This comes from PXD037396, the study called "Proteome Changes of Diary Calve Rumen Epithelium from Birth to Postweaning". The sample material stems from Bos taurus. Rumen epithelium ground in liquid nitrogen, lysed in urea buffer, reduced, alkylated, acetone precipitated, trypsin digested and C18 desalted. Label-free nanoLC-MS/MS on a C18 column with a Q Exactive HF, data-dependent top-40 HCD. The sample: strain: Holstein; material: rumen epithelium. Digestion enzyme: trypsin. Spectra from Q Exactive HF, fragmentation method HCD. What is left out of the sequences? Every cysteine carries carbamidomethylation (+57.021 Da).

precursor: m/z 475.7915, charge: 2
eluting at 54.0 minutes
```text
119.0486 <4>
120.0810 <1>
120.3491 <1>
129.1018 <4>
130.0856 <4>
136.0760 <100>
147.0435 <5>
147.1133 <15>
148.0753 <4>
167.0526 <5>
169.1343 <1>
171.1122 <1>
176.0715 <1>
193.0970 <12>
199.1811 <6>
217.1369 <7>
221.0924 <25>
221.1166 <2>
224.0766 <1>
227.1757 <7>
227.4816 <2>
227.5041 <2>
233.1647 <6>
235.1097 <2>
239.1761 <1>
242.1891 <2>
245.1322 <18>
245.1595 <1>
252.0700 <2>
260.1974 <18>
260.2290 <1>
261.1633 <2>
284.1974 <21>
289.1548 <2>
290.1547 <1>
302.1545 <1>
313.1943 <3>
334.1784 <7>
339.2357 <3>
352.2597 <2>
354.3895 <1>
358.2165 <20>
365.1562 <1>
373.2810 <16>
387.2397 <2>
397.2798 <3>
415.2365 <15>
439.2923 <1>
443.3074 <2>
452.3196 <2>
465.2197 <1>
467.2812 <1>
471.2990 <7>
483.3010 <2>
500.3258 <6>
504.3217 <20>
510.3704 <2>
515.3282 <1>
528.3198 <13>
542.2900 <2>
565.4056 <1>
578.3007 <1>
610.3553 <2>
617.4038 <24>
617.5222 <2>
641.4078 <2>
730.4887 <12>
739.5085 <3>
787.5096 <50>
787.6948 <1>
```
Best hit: YGLLMLLK - 0.99
Modifications: none; Chemical formula: C46H79N9O10S; Calculated mass: 949.5671 Da; Mass error: +1.5 ppm; Explained intensity: 79%; Residues whose order the peaks leave open: none
Ions assigned: y1-H2O 129.1018, y1-NH3 130.0856, imm(Y) 136.0760, y1 147.1133, internal GL 171.1122, a2 193.0970, internal LL-CO 199.1811, internal LM-CO 217.1369, b2 221.0924, internal LL 227.1757, internal LM 245.1322, y2 260.1974, internal GLL 284.1974, b3 334.1784, internal LLM 358.2165, y3 373.2810, internal GLLM 415.2365, prec-NH3 2+ 467.2812, internal LLML 471.2990, y4 504.3217, b5 578.3007, y5 617.4038, y6 730.4887, y7 787.5096